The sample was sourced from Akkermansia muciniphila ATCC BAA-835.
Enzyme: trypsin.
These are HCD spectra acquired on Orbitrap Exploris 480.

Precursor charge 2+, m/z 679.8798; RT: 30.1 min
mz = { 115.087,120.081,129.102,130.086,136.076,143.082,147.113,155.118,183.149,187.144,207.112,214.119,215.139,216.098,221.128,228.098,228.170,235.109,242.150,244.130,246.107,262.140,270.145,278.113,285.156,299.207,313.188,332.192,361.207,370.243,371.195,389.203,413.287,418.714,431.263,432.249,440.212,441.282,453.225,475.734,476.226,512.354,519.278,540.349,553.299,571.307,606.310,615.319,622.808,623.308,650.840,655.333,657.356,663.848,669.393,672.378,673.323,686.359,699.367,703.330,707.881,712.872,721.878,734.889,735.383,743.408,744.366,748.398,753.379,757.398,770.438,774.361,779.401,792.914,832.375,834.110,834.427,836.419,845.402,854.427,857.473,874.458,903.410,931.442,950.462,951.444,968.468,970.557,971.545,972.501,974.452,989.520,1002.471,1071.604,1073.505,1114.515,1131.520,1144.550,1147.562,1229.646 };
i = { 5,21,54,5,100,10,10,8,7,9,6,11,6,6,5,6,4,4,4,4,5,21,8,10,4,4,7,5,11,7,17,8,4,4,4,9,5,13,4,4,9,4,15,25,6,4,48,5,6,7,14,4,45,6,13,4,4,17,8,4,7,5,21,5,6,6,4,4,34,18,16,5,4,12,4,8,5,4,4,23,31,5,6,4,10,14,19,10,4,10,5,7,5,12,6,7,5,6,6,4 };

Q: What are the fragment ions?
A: y1-18 (129.102), y1-17 (130.086), y1 (147.113), b3-18 (270.145), y3 (332.192), b4-18 (371.195), b4 (389.203), y4 (431.263), b6-18 (571.307), y6 (657.356), y7 (770.438), y8 (857.473), y9 (970.557), y10 (1071.604)

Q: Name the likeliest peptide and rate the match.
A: SSITISIPEVNAK - 0.98
Likely interfering peptide: KVAAAVETSDKEAAAAAYNTFSSAVDK/4 at m/z 679.59, with b2 (228.170), y2 (262.140), b3 (299.207), y3 (361.207), b4 (370.243), b5 (441.282), y5 (519.278), b6 (540.349), y6 (606.310), b7 (669.393), y7 (753.379), y8 (854.427), y9 (968.468), b10 (972.501)